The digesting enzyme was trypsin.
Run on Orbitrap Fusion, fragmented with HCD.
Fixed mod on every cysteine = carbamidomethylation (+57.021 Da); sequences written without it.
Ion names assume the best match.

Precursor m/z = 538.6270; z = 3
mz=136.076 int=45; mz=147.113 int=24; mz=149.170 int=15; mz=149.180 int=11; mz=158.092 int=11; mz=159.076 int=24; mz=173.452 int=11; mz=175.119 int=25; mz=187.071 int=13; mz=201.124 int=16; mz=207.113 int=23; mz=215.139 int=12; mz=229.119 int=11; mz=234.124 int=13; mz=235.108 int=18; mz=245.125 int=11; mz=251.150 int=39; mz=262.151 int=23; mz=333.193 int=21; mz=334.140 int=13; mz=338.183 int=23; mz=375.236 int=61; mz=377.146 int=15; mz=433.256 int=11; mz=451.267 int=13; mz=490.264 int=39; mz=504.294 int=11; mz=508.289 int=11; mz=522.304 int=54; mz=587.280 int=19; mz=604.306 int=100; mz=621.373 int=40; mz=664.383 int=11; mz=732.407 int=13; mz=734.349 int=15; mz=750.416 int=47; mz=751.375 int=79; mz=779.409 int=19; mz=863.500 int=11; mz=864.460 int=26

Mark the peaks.
175.119 [y1], 262.151 [y2], 375.236 [y3], 490.264 [y4], 604.306 [y5], 751.375 [y6], 864.460 [y7], 251.150 [b2], 338.183 [b3], 451.267 [b4], 522.304 [b5], 621.373 [b6], 750.416 [b7], 863.500 [b8], 158.092 [y1-17], 245.125 [y2-17], 587.280 [y5-17], 734.349 [y6-17], 433.256 [b4-18], 504.294 [b5-18], 732.407 [b7-18], 201.124 [int SL], 229.119 [int VE], 377.146 [int FND]

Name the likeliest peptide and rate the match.
LHSLAVELFNDISR - 0.99